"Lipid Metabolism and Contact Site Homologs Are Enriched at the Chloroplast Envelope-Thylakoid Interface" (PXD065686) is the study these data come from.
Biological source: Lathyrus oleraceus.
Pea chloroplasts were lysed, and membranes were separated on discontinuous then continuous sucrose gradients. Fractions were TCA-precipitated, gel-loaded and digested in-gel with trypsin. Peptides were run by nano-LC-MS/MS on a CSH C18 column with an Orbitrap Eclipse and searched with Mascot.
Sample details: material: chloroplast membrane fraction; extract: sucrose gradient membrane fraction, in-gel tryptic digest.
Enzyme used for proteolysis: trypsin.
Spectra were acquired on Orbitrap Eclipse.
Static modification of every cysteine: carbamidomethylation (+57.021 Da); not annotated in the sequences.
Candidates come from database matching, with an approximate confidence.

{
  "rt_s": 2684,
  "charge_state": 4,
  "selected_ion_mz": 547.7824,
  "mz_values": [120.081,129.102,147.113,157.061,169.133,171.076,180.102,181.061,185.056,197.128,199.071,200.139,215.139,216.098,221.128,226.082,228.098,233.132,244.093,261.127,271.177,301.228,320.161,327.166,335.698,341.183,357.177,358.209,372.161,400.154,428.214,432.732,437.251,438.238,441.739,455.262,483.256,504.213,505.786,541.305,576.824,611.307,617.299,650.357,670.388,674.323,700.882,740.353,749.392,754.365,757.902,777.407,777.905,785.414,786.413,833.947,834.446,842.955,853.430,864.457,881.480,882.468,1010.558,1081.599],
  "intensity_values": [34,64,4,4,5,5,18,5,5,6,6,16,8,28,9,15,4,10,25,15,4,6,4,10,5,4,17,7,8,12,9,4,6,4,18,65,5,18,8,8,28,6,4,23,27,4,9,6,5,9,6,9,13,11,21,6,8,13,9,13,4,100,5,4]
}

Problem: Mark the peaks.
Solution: [(147.113, "y1 +K"), (358.209, "y3 +PN"), (455.262, "y4 +P"), (670.388, "y6 +SK"), (335.698, "y6++"), (785.414, "y7 +N[+0.9840]"), (882.468, "y8 +P"), (441.739, "y8++"), (1010.558, "y9 +K"), (505.786, "y9++"), (1081.599, "y10 +A"), (541.305, "y10++"), (576.824, "y11++ +A"), (650.357, "y12++ +F"), (700.882, "y13++ +T"), (757.902, "y14++ +N"), (786.413, "y15++ +G"), (842.955, "y16++ +L"), (244.093, "b2 +NE"), (357.177, "b3 +L"), (504.213, "b4 +M[+15.9949]"), (617.299, "b5 +L"), (674.323, "b6 +G"), (129.102, "y1-H2O"), (341.183, "y3-NH3"), (437.251, "y4-H2O"), (438.238, "y4-NH3"), (864.457, "y8-H2O"), (432.732, "y8-H2O++"), (749.392, "y14-NH3++"), (777.407, "y15-H2O++"), (777.905, "y15-NH3++"), (833.947, "y16-H2O++"), (834.446, "y16-NH3++"), (226.082, "b2-H2O"), (216.098, "a2"), (200.139, "int(AK)"), (233.132, "int(LM[+15.9949]-CO)"), (261.127, "int(LM[+15.9949])"), (271.177, "int(AAK)"), (320.161, "int(TFA)"), (428.214, "int(KPN[+0.9840]S)"), (120.081, "F immonium")]

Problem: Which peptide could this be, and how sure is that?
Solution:
1. NELM[+15.9949]LGNTFAAKPN[+0.9840]SKPPNK	0.99

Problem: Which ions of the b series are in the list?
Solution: b2, b3, b4, b5 and b6.

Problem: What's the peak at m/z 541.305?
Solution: The peak at m/z 541.305 is the ion y10++, which here means the last 10 residues (AKPNSKPPNK), charge 2+.